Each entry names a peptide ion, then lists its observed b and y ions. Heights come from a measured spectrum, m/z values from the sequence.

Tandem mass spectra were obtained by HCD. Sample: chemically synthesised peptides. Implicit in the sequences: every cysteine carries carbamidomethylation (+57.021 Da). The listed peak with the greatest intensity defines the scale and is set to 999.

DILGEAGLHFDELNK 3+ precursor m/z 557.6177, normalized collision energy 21
229.118 300 b2
342.202 50 b3
536.775 20 y9++
572.293 40 y10++
636.815 40 y11++
665.325 549 y12++
721.867 999 y13++

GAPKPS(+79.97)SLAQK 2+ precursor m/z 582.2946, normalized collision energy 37
129.066 310 b2
147.113 999 y1
275.171 470 y2
346.208 619 y3
405.691 180 y7++
459.293 130 y4
469.739 130 y8++
518.265 200 y9++
546.325 270 y5
810.376 250 y7
889.418 160 b9
1035.523 120 y9

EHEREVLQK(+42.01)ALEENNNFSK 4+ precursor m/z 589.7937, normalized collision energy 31
147.113 100 y1
234.145 120 y2
267.109 40 b2
381.213 50 y3
397.875 160 b9+++
447.227 40 b7++
495.256 90 y4
511.257 270 b8++
596.309 999 b9++
609.299 110 y5
631.828 649 b10++
688.370 240 b11++
723.342 270 y6
752.891 40 b12++
780.363 40 b6
852.385 270 y7
893.448 160 b7
981.427 300 y8
1021.506 150 b8
1094.511 40 y9

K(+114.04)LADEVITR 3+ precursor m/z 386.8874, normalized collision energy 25
175.119 120 y1
195.129 70 y3++
244.663 30 y4++
276.167 340 y2
336.172 10 b5++
356.229 90 b2
389.251 999 y3
427.266 60 b3
488.319 190 y4
542.293 130 b4
617.362 60 y5
671.336 539 b5
732.389 90 y6
770.404 130 b6
803.426 20 y7

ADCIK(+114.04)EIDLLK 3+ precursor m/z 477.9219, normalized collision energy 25
147.113 260 y1
187.071 390 b2
244.658 10 y4++
260.197 190 y2
301.200 80 y5++
347.102 779 b3
351.666 220 b5++
373.281 220 y3
416.187 90 b6++
460.186 250 b4
472.729 20 b7++
486.790 999 y7++
488.308 869 y4
530.242 30 b8++
543.332 360 y8++
601.392 679 y5
623.347 699 y9++
680.861 410 y10++
702.324 80 b5
730.435 989 y6
831.367 190 b6
972.572 130 y7
1059.478 30 b8
1085.656 20 y8
1172.562 20 b9

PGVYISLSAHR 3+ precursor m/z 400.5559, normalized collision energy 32
155.081 300 b2
156.593 50 y2++
175.119 440 y1
192.111 50 y3++
235.627 90 y4++
254.150 519 b3
292.169 40 y5++
312.178 170 y2
335.685 20 y6++
383.215 280 y3
417.213 410 b4
470.247 999 y4
530.297 90 b5
583.331 260 y5
617.329 60 b6
670.363 430 y6
783.447 70 y7
946.510 40 y8